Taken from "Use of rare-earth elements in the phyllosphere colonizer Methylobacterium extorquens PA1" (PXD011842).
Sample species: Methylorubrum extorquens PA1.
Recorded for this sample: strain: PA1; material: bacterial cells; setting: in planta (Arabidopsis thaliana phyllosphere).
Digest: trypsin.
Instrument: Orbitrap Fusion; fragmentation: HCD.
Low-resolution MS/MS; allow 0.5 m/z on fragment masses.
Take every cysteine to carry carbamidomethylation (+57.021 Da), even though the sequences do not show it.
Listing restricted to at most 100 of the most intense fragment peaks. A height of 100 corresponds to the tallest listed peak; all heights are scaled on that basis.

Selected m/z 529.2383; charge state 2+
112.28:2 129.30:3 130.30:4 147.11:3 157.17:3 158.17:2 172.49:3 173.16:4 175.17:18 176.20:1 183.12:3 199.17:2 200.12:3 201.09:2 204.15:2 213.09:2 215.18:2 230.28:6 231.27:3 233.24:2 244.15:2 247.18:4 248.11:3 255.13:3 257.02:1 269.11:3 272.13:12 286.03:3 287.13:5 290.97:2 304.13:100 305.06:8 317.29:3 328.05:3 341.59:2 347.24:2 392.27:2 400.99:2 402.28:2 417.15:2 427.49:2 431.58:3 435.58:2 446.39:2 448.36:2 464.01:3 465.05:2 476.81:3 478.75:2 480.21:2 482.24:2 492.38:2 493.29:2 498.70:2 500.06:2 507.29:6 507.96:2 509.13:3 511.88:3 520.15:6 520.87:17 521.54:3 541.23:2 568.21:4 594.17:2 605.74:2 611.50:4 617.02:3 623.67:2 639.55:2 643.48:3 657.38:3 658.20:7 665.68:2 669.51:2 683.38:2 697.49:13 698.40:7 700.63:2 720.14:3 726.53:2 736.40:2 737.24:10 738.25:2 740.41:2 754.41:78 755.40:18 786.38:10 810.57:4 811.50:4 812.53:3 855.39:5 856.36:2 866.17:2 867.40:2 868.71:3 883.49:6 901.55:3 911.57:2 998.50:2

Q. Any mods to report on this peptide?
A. The answer is no.

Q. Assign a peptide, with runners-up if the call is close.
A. RDYGFDER
Chance of being right: 0.99
Lower-ranked matches: none in contention

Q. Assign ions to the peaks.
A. y1 +R (175.17), y2 +E (304.13), y6 (786.38), b2 +RD (272.13), b4 +YG (492.38), b6 +FD (754.41), y1-H2O (157.17), y2-NH3 (287.13), y3-NH3 (402.28), b2-NH3 (255.13), b6-NH3 (737.24), a2 (244.15), a7 (855.39), b6-NH3+i (738.25), b6+i (755.40)